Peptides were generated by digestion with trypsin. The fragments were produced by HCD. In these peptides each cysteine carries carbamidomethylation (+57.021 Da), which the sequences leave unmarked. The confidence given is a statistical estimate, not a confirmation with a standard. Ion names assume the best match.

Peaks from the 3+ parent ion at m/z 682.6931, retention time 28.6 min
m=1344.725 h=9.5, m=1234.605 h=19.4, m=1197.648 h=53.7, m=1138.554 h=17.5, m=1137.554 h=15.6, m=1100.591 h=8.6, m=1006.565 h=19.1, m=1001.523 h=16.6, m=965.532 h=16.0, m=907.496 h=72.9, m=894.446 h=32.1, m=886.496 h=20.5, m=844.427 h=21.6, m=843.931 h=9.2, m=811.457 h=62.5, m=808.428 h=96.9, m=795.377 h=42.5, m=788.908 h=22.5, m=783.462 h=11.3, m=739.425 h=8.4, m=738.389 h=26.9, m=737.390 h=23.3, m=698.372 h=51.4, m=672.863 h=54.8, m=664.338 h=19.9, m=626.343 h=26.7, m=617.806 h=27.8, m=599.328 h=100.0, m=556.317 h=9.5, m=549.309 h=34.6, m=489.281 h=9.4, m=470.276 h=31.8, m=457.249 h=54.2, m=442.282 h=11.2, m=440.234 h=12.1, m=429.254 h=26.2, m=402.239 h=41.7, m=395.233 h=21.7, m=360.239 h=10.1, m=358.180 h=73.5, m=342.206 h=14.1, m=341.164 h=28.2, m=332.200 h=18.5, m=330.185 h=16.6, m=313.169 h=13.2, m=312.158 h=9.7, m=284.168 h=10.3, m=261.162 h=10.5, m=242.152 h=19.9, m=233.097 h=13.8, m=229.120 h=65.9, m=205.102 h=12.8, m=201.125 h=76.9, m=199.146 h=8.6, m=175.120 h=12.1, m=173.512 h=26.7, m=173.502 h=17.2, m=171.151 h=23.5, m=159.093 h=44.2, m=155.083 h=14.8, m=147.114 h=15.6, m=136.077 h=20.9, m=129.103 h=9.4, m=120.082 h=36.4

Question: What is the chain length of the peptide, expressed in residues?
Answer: 17 residues in total.

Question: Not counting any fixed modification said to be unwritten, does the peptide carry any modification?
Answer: No.

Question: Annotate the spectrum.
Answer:
175.120 y1
360.239 y3
489.281 y4
626.343 y5
739.425 y6
886.496 y7
1001.523 y8
1100.591 y9
1197.648 y10
599.328 y10(2+)
1344.725 y11
672.863 y11(2+)
738.389 y12(2+)
788.908 y13(2+)
229.120 b2
342.206 b3
843.931 y14-H2O(2+)
844.427 y14-NH3(2+)
201.125 a2
312.158 PVD internal
120.082 imm(F)

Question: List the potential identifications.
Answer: DLLQTMFPVDFIHEGKR
Estimated confidence: very high

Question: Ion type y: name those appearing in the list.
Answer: y1, y3, y4, y5, y6, y7, y8, y9, y10, y11, y12 and y13.